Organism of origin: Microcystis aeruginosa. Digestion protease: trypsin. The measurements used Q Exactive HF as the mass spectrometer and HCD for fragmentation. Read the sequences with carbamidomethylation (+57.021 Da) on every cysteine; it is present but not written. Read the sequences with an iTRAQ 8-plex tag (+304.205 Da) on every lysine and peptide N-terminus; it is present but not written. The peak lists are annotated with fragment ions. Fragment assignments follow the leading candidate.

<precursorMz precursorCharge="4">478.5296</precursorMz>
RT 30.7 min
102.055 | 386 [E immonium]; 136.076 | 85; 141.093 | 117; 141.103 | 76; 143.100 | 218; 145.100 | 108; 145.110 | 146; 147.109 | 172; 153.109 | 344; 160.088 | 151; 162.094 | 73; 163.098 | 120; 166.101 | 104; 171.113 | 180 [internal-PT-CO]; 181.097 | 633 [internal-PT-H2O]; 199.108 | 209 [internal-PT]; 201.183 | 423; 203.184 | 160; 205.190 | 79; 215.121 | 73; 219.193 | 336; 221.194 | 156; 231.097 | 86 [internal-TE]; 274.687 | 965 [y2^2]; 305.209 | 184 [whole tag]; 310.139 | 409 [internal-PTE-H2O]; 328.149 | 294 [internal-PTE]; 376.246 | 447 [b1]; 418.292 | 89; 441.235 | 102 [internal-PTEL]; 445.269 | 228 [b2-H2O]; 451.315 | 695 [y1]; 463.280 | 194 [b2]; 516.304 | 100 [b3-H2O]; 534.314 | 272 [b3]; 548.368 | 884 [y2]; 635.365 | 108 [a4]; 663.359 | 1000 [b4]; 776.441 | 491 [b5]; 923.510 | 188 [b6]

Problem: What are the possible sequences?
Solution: ASAEIFPTELPK
Posterior probability: 0.99

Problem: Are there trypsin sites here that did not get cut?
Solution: Zero.

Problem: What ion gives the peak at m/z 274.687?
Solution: m/z 274.687 is labelled y2^2, which refers to the last 2 residues (PK), charge 2+.

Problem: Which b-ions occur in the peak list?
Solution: b1, b2, b3, b4, b5 and b6.